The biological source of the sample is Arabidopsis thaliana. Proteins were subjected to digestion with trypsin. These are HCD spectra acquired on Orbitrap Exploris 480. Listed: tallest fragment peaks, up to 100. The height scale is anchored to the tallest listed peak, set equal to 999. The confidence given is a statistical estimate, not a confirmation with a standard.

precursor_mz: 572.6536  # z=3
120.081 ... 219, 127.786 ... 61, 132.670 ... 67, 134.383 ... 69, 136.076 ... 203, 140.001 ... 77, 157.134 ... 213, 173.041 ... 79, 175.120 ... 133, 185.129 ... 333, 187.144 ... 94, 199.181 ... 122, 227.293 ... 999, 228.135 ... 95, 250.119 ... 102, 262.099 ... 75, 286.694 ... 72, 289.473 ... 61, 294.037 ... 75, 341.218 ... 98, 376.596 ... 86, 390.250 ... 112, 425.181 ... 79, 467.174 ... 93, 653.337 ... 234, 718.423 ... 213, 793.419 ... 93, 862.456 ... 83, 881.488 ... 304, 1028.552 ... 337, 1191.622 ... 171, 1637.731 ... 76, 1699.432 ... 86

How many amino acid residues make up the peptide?
Its length is 14 residues.

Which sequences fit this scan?
LALLNYFYSQISKR, very high

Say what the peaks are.
  175.120 y1+
  390.250 y3+
  718.423 y6+
  881.488 y7+
  1028.552 y8+
  1191.622 y9+
  653.337 y10++
  185.129 b2+
  793.419 y13-NH3++
  157.134 a2+
  228.135 int(LN)
  341.218 int(LLN)
  425.181 int(NYF)
  120.081 Imm-F
  136.076 Imm-Y